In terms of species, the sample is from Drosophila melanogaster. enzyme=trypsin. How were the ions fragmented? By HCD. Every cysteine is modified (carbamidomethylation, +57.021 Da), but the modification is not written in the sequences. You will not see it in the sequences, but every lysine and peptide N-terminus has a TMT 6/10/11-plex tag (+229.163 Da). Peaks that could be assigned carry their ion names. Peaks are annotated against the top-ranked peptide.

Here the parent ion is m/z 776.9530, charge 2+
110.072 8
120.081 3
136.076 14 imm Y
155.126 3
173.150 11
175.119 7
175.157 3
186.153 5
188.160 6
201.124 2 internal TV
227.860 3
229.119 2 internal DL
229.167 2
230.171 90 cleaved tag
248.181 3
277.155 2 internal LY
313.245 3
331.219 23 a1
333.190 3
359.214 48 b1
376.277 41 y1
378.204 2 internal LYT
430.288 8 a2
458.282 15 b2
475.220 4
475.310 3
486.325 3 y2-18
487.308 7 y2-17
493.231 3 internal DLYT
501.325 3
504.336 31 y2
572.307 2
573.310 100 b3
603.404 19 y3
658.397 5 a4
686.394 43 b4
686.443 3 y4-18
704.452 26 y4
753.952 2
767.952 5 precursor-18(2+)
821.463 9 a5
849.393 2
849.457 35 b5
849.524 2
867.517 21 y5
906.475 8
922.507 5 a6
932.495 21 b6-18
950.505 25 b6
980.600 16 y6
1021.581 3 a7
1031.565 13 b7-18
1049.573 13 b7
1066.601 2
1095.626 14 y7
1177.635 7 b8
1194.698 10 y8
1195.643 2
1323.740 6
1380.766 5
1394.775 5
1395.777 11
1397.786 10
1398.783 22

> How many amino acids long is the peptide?
The peptide is 9 residues long.

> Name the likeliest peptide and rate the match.
#1 EVDLYTVQK, 99%

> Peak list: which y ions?
y1, y2, y3, y4, y5, y6, y7 and y8.